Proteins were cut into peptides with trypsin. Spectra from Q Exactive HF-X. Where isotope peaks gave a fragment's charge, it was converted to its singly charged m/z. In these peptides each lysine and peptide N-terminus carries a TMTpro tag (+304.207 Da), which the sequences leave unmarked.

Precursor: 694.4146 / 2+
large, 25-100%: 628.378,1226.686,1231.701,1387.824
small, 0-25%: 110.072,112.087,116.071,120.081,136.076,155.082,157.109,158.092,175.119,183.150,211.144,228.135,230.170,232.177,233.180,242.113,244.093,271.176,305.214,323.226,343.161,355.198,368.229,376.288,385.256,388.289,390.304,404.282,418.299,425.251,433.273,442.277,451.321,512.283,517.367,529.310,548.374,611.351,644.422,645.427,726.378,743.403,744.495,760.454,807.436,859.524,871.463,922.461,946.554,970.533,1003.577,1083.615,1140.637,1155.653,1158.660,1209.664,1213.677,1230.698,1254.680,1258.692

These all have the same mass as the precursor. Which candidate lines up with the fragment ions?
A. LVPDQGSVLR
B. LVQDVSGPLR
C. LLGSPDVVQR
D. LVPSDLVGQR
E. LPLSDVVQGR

B. Matched ions (b and y): 5 for A, 15 for B, 3 for C, 5 for D and 3 for E.

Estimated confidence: confident
Peak labels: p (1387.82) | y6 (628.38) | y1 (175.12) | b4 (760.45) | b1 (418.30) | y9 (970.53) | b3 (645.43) | cleaved tag (305.21) | y4-17 (425.25) | y3-17 (368.23) | b2 (517.37) | a1 (390.30) | y8 (871.46) | y4 (442.28) | b7 (1003.58) | y5 (529.31) | y7 (743.40) | y3 (385.26) | immonium R-17 (112.09) | b6 (946.55) | y1-17 (158.09) | internal-VQD (343.16) | b5 (859.52) | y7-17 (726.38) | internal-SGP (242.11) | y5-17 (512.28) | y1-18 (157.11) | y6-17 (611.35) | internal-SGPL (355.20) | y2-17 (271.18)